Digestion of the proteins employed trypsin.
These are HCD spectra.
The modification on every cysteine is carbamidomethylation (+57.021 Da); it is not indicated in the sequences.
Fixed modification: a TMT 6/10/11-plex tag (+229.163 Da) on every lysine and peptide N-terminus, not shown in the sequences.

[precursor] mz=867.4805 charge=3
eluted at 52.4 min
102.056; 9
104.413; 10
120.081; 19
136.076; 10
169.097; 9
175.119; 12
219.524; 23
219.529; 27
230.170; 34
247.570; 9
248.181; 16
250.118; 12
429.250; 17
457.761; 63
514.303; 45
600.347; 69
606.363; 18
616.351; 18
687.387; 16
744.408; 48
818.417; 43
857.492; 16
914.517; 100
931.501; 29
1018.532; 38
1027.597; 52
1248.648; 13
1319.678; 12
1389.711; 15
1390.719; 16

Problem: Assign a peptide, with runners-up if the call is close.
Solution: DLSAAGIGLLAAATQSLSMPASLGR (confidence 0.99)

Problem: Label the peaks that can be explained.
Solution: {"175.119": "y1", "600.347": "y6", "818.417": "y8", "931.501": "y9", "1018.532": "y10", "1389.711": "y14", "616.351": "b4", "687.387": "b5", "744.408": "b6", "857.492": "b7", "914.517": "b8", "1027.597": "b9", "169.097": "int. PA", "230.170": "intact tag", "1390.719": "y14 13C"}